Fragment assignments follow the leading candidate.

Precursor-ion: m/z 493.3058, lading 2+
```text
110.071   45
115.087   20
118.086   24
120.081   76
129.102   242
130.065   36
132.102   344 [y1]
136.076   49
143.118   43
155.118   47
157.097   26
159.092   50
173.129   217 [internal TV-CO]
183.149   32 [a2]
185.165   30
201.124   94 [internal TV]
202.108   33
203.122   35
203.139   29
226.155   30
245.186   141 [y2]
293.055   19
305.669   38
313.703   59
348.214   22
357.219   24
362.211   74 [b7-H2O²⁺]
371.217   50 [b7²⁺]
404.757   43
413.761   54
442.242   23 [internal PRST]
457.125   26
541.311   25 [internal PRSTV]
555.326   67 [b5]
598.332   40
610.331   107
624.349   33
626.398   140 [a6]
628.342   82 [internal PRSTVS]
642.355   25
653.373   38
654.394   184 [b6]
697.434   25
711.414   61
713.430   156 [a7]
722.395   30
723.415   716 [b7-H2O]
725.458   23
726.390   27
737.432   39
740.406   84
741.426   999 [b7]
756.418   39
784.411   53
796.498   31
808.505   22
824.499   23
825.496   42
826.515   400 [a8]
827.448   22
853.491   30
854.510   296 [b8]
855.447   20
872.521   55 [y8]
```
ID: LPRSTVSIL (0.99)
PTMs: none | Precursor mass error: +0.3 ppm | Bonds covered: 5 of 8 | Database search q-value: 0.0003 | Source protein: Mesoderm-specific transcript homolog protein (MEST, Q5EB52) | Protein positions: 300-308 | Residues the ladder does not order: P2-T5

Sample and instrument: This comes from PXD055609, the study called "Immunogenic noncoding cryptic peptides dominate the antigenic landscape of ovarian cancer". Sample organism: Homo sapiens. The sample: clinical group: metastatic ovarian cancer; extract: HLA class I immunopeptidome. The analysis was done without digesting the sample with a protease. Fragmentation was carried out by HCD, with Orbitrap Eclipse as the instrument.